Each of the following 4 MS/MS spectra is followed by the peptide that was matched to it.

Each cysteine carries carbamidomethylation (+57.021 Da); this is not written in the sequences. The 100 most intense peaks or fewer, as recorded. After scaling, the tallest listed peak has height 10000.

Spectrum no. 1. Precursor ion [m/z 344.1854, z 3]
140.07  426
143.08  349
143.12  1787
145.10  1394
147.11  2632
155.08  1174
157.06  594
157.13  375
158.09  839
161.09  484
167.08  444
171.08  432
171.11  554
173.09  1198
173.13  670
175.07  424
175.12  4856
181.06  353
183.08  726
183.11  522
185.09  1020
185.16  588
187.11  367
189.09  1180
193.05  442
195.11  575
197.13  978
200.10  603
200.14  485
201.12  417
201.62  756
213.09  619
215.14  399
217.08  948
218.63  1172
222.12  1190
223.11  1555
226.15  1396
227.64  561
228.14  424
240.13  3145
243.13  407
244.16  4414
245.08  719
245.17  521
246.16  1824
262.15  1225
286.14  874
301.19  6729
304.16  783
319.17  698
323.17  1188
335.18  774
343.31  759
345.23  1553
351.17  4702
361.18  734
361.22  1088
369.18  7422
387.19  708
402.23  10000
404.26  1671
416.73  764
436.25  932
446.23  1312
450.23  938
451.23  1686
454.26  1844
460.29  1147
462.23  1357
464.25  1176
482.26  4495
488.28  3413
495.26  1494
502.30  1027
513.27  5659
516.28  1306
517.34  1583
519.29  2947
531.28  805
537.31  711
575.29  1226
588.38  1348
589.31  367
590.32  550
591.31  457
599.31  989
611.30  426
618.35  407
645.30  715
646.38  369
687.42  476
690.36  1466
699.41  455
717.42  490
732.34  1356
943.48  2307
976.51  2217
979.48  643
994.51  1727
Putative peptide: EKELETGPK
Match probability: 99%
Calculated monoisotopic mass: 1029.5342 Da; Matched intensity: 35%; Backbone bonds with an ion: 5 of 8; Measured neutral mass: 1029.534 Da
Fragment annotation: y1 147.11, y2 244.16, y3 301.19, y4 402.23, y4(2+) 201.62, b3 387.19, y2-H2O 226.15, y5-H2O 513.27, b2-H2O 240.13, b3-H2O 369.18, b3-H2O(2+) 185.09, b4-H2O 482.26, b5-H2O 611.30, y2 isotope 245.17

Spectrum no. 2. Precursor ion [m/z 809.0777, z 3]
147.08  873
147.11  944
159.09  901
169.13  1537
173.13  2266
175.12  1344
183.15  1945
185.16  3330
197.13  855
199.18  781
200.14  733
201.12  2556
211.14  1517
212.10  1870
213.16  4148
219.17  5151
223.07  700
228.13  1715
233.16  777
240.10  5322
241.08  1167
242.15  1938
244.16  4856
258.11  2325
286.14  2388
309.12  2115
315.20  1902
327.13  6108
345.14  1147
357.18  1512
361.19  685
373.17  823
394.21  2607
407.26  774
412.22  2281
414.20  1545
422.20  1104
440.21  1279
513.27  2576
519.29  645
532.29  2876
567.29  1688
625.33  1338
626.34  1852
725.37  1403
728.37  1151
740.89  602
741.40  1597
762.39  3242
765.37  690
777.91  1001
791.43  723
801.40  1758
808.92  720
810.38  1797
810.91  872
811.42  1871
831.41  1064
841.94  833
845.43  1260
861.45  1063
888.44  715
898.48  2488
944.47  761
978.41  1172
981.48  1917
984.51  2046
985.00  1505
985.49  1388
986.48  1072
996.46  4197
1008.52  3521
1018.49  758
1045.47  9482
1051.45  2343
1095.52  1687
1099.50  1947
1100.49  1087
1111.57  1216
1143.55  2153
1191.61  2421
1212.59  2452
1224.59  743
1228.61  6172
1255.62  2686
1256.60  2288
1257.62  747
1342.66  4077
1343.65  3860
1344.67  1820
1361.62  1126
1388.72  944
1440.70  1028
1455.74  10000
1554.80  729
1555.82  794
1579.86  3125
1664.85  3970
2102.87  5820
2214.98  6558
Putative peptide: EQSIGDIQVLNGYFVHYFAPK
Match probability: 99%
Calculated monoisotopic mass: 2424.2114 Da; Matched intensity: 33%; Backbone bonds with an ion: 16 of 20; Measured neutral mass: 2424.211 Da
Fragment annotation: y1 147.11, y2 244.16, y3 315.20, y5 625.33, y6 762.39, y7 861.45, y8 1008.52, y10 1228.61, y11 1342.66, y12 1455.74, y12(2+) 728.37, y13 1554.80, y13(2+) 777.91, y14(2+) 841.94, y15(2+) 898.48, y17(2+) 984.51, b2 258.11, b3 345.14, b2-H2O 240.10, b2-NH3 241.08, b3-H2O 327.13, b4-H2O 440.21, internal IGD 286.14, internal DIQ 357.18, internal SIGD 373.17, internal GDIQ 414.20, y17(2+) isotope 985.00

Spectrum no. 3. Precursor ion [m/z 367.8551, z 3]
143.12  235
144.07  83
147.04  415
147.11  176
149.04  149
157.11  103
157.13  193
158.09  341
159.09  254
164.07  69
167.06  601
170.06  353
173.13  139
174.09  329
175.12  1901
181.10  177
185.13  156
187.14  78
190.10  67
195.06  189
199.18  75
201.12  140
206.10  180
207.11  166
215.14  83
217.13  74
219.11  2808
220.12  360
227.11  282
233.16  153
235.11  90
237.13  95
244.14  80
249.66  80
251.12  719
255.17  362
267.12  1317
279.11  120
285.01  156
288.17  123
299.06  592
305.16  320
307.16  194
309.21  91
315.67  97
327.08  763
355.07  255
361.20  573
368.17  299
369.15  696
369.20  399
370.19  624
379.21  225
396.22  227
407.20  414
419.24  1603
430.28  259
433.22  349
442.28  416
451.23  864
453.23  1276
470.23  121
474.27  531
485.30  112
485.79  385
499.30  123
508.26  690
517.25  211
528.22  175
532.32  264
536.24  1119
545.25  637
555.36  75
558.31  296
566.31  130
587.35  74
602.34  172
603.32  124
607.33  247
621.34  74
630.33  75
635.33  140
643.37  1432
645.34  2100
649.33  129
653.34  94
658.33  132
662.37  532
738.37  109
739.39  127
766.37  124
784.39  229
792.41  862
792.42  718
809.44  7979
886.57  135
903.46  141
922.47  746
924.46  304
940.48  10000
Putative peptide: RSYEIMFR
Match probability: 90%
Calculated monoisotopic mass: 1100.5437 Da; Matched intensity: 11%; Backbone bonds with an ion: 5 of 7; Measured neutral mass: 1100.543 Da
Fragment annotation: y1 175.12, y3 453.23, y3(2+) 227.11, y4 566.31, b2 244.14, b3 407.20, b4 536.24, b5 649.33, y1-H2O 157.11, y1-NH3 158.09, y2-NH3 305.16, a3 379.21, a5 621.34

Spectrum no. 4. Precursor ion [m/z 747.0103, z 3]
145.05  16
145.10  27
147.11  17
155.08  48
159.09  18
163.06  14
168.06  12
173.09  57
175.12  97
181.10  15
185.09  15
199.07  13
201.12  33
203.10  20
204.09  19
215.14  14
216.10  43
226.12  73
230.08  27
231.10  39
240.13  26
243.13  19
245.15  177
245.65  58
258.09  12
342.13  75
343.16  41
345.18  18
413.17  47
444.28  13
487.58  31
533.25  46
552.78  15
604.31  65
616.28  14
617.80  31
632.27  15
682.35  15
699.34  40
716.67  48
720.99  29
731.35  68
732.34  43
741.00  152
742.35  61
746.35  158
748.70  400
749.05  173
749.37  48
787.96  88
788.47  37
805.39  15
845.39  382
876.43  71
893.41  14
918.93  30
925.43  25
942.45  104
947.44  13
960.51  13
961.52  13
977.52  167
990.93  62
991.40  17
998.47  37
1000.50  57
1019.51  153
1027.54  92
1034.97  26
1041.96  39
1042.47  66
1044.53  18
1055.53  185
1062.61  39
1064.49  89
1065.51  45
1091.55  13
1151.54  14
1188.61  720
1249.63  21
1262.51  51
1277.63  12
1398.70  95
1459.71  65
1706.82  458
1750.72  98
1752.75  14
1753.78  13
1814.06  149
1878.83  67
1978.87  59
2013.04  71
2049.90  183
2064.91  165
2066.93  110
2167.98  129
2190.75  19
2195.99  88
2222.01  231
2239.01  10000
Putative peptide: ATATSCRPCPCPYIDASRR
Match probability: 90%
Calculated monoisotopic mass: 2238.0092 Da; Matched intensity: 70%; Backbone bonds with an ion: 9 of 18; Measured neutral mass: 2238.009 Da
Fragment annotation: y1 175.12, y4(2+) 245.15, y5 604.31, y8 977.52, y10(2+) 617.80, y17 2066.93, y18 2167.98, b2 173.09, b4 345.18, b8 845.39, b11 1262.51, b15 1750.72, b18 2064.91, y16-NH3 1978.87, y17-NH3 2049.90, b2-H2O 155.08, b3-H2O 226.12, a2 145.10, precursor-H2O(3+) 741.00, precursor 2239.01, y4(2+) isotope 245.65

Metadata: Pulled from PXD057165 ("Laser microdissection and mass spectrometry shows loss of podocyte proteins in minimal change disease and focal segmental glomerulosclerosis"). The specimen is from Homo sapiens. Observational proteomic study comparing podocyte proteins in laser-microdissected glomeruli from kidney biopsies of adults with minimal change disease and primary focal segmental glomerulosclerosis against membranous nephropathy (proteinuric control) and time-zero kidney transplant biopsies (nonproteinuric control). Each case was processed and analysed separately by label-free LC-MS/MS. Recorded for this sample: material: kidney glomeruli (laser-microdissected, FFPE biopsy); clinical group: membranous nephropathy. Proteins were digested with trypsin. These spectra were measured on Q Exactive.